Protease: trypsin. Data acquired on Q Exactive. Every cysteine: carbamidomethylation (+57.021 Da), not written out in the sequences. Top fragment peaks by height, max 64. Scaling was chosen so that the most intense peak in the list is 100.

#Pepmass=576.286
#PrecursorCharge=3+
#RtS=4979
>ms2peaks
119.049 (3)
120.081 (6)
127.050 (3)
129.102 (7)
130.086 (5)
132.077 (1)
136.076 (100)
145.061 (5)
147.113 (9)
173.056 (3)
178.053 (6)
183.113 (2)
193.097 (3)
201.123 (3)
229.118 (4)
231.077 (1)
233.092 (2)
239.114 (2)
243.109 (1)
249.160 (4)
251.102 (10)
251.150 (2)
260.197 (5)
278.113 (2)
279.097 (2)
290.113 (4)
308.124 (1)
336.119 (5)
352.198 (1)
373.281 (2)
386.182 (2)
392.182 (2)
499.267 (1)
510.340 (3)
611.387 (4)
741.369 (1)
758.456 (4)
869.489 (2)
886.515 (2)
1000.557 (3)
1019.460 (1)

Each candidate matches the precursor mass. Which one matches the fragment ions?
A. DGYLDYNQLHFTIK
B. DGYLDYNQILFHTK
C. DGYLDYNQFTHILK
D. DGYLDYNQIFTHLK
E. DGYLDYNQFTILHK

Candidate C: DGYLDYNQFTHILK. Matched b and y ions: 7 for A, 6 for B, 10 for C, 7 for D and 8 for E.

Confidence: almost certain, 99%
Peak identities: imm(F) = 120.081, y1-H2O = 129.102, y1-NH3 = 130.086, imm(Y) = 136.076, a2 = 145.061, y1 = 147.113, b2 = 173.056, LD-CO internal = 201.123, LD internal = 229.118, TH internal = 239.114, NQ internal = 243.109, DY-CO internal = 251.102, HI internal = 251.150, y2 = 260.197, YN internal = 278.113, DY internal = 279.097, a3 = 308.124, b3 = 336.119, THI internal = 352.198, y3 = 373.281, FTH internal = 386.182, YLD internal = 392.182, FTHI internal = 499.267, y4 = 510.340, y5 = 611.387, y6 = 758.456, y7-NH3 = 869.489, y7 = 886.515, y8 = 1000.557